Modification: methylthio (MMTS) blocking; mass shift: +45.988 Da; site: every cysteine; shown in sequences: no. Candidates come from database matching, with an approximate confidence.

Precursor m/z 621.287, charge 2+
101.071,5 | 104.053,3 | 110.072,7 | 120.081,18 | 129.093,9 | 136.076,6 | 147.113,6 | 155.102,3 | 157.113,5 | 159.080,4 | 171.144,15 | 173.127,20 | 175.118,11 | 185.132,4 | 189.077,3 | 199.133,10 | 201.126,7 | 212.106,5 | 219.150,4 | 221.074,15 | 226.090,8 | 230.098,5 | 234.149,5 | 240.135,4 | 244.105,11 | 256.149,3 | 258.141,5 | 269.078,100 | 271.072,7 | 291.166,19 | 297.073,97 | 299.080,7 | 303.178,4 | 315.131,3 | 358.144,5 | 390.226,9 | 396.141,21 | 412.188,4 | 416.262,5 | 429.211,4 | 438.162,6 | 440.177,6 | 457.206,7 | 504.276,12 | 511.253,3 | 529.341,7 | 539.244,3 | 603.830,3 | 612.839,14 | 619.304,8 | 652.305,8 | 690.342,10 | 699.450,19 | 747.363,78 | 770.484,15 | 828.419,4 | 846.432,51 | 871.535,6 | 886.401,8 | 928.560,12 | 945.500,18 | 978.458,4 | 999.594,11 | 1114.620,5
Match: CFVVGADNVGSK
Est. probability: 99%
Mods: only the fixed ones
Elemental formula: C52H84N14O17S2
Cleavages seen: 8 of 11
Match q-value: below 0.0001
Source protein: Large ribosomal subunit protein uL10 (RPLP0, P47826)
Precursor neutral mass: 1240.559 Da
Peak labels: 269.08: a2, 297.07: b2, 747.36: y8, 846.43: y9, 396.14: b3, 291.17: y3, 945.50: y10, 120.08: Imm-F, 504.28: y5, 690.34: y7, 619.30: y6, 147.11: y1, 828.42: y9-H2O

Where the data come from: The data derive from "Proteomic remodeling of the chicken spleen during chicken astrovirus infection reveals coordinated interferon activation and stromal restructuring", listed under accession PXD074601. The sample comes from Gallus gallus. Sample conditions: strain: specific-pathogen-free White Leghorn; material: spleen; time: 4 days post-infection. Proteins were digested with trypsin. Instrument used: Q Exactive.